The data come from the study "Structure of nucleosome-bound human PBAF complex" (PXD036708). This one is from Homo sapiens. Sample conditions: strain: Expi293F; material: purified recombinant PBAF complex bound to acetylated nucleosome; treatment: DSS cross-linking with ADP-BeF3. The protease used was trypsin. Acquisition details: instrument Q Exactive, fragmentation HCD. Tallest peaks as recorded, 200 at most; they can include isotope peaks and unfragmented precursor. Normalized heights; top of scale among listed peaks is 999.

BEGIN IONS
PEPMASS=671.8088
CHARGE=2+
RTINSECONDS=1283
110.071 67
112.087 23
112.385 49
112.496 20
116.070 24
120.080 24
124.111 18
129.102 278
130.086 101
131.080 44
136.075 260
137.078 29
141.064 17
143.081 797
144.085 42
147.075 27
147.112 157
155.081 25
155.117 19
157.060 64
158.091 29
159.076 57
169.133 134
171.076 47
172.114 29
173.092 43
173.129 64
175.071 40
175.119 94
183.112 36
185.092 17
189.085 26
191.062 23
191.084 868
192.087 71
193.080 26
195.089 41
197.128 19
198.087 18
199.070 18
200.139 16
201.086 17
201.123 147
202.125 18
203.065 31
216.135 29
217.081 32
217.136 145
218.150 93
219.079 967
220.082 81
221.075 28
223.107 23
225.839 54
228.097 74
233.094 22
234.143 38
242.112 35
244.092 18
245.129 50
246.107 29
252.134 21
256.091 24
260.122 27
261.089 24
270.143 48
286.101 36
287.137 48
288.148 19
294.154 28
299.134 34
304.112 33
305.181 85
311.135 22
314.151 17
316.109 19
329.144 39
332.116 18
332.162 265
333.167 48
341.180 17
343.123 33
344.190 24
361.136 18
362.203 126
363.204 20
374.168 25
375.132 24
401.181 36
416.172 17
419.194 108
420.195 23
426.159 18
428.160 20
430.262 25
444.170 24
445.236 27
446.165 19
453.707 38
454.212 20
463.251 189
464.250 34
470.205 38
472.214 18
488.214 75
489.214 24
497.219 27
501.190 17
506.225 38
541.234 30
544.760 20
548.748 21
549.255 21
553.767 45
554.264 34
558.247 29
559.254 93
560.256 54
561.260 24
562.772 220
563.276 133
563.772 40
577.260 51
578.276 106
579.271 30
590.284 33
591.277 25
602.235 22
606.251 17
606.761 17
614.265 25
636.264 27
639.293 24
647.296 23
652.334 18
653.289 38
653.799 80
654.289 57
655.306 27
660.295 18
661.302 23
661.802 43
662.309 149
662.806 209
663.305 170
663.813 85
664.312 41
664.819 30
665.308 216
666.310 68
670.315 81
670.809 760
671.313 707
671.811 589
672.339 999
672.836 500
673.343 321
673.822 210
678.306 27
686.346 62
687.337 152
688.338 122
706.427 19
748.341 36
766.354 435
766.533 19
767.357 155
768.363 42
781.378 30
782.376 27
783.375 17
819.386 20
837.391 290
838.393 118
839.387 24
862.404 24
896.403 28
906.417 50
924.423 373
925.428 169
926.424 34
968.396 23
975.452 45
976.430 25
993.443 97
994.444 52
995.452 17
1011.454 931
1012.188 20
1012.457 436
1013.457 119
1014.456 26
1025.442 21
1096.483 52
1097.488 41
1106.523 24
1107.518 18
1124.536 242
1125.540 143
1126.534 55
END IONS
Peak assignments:
b2	219.079
y11	1011.454
a2	191.084
p^2+	671.811
y11 iso1	1012.457
y8	766.354
y10	924.423
y9	837.391
y1-H2O	129.102
b3	332.162
y12	1124.536
y12^2+	562.772
y7	665.308
p-H2O^2+	662.806
y5	463.251
p-H2O^2+ iso1	663.305
y10 iso1	925.428
y1	147.112
y8 iso1	767.357
y2-NH3	201.123
internal MI-CO	217.136
y12 iso1	1125.540
y12^2+ iso1	563.276
y4	362.203
y11 iso2	1013.457
y9 iso1	838.393
b4	419.194
y6	578.276
y1-NH3	130.086
y11-H2O	993.443
b6-H2O	559.254
y2	218.150
y3	305.181
b2 iso1	220.082
b5-H2O	488.214
internal SSA-H2O	228.097
a2 iso1	192.087
y7 iso1	666.310
internal SS-H2O	157.060
internal SA	159.076
y12 iso2	1126.534
b6-H2O iso1	560.256
y11-H2O iso1	994.444
b6	577.260
y10-H2O	906.417
internal MI	245.129
b3 iso1	333.167
internal TS-H2O	171.076
y12-H2O^2+	553.767
internal SA-CO	131.080
internal AT	173.092
y8 iso2	768.363
internal SS	175.071
y12^2+ iso2	563.772
y10-H2O^2+	453.707
b5	506.225
b4-H2O	401.181
y8-H2O	748.341
internal TSD-H2O	286.101
internal SAT-H2O	242.112
y5 iso1	464.250
y12-H2O^2+ iso1	554.264
y10 iso2	926.424
internal TSD	304.112
internal DT	217.081
internal SD	203.065
internal SSA	246.107
b7	678.306
internal SAT	260.122
internal SS-CO	147.075
y5-H2O	445.236
internal TS	189.085
y11 iso3	1014.456
internal AT-H2O	155.081
y4-H2O	344.190
y12-H2O	1106.523
b6-H2O iso2	561.260
b5-H2O iso1	489.214
y7-H2O	647.296
b4 iso1	420.195
y4 iso1	363.204
y9-H2O	819.386
y10-H2O^2+ iso1	454.212
y12-H2O iso1	1107.518
internal DT-H2O	199.070
internal SDTG	361.136
y2-NH3 iso1	202.125
b7-H2O	660.295
y11-H2O iso2	995.452
internal SA-H2O	141.064
b3-H2O	314.151
y2-H2O	200.139
Rank 1: SMISSATSDTGSAK (firm)
Calculated monoisotopic mass: 1341.6082 Da
Precursor error: -3.8 ppm
Matched intensity: 58%
Bond coverage: 12 of 13
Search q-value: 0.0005
Protein: Protein polybromo-1 (PBRM1, Q86U86)
Organism: Homo sapiens
Cleavage: one end was not made by the enzyme
Order not shown by the fragments: S1-M2